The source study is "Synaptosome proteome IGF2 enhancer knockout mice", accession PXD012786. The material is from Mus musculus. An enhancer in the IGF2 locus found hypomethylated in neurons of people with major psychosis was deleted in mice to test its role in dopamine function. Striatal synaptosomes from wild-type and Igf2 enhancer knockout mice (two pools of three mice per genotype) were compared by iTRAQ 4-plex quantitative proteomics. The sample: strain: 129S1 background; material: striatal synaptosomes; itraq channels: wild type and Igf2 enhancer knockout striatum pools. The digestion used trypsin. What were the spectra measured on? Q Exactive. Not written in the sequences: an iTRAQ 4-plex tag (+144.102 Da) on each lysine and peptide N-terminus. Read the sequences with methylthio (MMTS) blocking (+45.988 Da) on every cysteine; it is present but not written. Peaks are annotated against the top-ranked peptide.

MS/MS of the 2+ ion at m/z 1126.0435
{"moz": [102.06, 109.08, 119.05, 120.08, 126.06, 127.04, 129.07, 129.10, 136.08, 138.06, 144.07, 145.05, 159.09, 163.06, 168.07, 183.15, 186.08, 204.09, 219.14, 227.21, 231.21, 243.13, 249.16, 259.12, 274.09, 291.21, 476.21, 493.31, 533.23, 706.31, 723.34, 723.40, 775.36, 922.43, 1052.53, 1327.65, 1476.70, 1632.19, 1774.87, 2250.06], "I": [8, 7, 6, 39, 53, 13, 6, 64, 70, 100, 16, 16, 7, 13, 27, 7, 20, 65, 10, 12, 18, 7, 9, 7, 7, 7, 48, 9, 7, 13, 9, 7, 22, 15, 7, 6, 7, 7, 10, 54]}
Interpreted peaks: y1 at 291.21 | y3 at 493.31 | y5 at 723.40 | y9 at 1052.53 | y12 at 1327.65 | b3 at 476.21 | b4 at 533.23 | b6 at 775.36 | b7 at 922.43 | Imm-E at 102.06 | Imm-F at 120.08
Hits: {"SEN[+0.9840]GLEFTSSGSANTETTK picked at isotope +2": "65%"}
Measured neutral mass: 2250.072 Da (M+2 peak)